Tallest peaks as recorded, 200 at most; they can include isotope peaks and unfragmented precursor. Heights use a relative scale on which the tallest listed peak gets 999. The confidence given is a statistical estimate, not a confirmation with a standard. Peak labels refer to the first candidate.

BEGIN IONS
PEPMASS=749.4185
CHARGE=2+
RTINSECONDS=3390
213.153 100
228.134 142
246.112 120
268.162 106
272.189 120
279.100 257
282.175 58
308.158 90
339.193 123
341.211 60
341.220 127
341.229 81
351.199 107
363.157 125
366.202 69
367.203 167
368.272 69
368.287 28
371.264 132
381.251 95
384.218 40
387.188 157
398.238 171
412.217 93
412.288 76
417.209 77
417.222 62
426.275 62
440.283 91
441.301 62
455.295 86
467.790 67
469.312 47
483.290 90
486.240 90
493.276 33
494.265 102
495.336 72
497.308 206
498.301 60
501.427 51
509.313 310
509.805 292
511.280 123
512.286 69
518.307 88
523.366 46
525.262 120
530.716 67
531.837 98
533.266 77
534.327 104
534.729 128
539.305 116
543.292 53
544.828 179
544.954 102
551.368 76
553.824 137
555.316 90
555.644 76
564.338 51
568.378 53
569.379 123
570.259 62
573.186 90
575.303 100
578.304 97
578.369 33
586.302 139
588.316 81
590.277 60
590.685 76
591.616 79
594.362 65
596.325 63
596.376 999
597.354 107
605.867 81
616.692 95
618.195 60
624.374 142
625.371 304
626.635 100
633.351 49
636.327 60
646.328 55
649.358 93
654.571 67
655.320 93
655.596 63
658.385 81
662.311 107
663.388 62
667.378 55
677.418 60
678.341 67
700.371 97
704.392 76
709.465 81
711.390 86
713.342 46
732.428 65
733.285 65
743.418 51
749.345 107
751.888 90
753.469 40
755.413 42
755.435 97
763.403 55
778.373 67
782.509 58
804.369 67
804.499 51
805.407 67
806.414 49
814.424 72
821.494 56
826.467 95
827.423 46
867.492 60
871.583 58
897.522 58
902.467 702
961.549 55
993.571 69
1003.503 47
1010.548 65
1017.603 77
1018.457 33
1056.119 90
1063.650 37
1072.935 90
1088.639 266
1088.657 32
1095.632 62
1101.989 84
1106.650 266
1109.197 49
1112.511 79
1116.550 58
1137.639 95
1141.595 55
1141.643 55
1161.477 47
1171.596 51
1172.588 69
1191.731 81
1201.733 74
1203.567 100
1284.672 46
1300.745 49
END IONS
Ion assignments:
279.100	y2
805.407	y7
902.467	y8
341.220	b4
440.283	b5
497.308	b6
596.376	b7
821.494	b9
1106.650	b12
578.369	b7-H2O
1017.603	b11-H2O
1088.639	b12-H2O
1201.733	b13-H2O
412.288	a5
469.312	a6
568.378	a7
228.134	internal VAG
624.374	internal PQLTAI
806.414	y7 isotope
Interpretation: IVAGVGVPQLTAIME
Probability correct: 99%
Formula: C67H116N16O20S
Error: -3.2 ppm
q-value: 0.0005
From protein: Inosine-5'-monophosphate dehydrogenase (guaB, A0A0H3C768)
Position in protein: 307-321

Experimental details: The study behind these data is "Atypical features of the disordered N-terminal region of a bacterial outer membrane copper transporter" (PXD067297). The sample material stems from Caulobacter vibrioides NA1000. The sample: strain: NA1000; medium: PYE. The protein sample was treated with trypsin for digestion. Instrument of acquisition: timsTOF Pro.